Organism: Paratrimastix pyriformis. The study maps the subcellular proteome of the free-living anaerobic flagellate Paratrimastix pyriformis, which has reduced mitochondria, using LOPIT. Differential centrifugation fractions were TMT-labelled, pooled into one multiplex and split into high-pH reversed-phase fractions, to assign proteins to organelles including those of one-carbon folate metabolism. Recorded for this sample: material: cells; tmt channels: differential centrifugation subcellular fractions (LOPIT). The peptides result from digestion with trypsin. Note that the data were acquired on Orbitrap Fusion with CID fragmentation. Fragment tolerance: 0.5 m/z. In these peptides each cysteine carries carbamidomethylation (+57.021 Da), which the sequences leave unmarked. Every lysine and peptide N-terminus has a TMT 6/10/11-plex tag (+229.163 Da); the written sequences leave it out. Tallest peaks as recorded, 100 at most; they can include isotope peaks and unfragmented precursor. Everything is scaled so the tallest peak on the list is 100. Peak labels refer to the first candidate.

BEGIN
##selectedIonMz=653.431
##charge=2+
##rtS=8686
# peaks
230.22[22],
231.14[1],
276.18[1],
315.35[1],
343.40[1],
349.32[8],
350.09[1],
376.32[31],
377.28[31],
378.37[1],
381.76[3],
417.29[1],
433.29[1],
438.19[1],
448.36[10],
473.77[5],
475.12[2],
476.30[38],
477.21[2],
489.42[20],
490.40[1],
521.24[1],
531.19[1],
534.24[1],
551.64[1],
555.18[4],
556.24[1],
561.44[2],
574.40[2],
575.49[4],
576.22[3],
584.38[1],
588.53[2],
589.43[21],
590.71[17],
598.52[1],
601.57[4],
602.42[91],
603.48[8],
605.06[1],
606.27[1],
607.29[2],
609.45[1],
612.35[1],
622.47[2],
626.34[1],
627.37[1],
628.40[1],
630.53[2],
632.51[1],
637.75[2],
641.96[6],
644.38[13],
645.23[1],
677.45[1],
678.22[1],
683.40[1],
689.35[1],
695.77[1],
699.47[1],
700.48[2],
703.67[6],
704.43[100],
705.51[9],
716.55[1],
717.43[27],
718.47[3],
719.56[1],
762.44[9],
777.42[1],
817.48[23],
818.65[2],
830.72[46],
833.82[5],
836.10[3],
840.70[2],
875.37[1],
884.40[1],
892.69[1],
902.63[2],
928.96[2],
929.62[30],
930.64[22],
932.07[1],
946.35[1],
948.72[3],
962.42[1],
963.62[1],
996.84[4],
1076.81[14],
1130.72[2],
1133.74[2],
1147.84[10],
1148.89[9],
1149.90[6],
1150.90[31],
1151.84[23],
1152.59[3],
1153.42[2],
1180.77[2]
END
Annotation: 376.32 [y(1)+ +K], 489.42 [y(2)+ +L], 602.42 [y(3)+ +L], 717.43 [y(4)+ +D], 830.72 [y(5)+ +L], 929.62 [y(6)+ +V], 377.28 [b(1)+ +F], 476.30 [b(2)+ +V], 589.43 [b(3)+ +L], 704.43 [b(4)+ +D], 817.48 [b(5)+ +L], 930.64 [b(6)+ +L], 349.32 [a(1)+], 448.36 [a(2)+], 561.44 [a(3)+], 644.38 [parent-H2O++], 378.37 [b(1)+ iso1], 477.21 [b(2)+ iso1], 490.40 [y(2)+ iso1], 603.48 [y(3)+ iso1], 705.51 [b(4)+ iso1], 718.47 [y(4)+ iso1], 818.65 [b(5)+ iso1]
Proposed peptide: FVLDLLK
Est. probability: 99%
Mods: only the fixed ones; Elemental formula: C58[13C]8H110N10[15N]2O14; Calculated monoisotopic mass: 1304.8474 Da; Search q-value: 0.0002; Protein match: 60S ribosomal protein L17 (PAPYR_9560, A0ABQ8UDM6); Order not fixed by the main ion series: none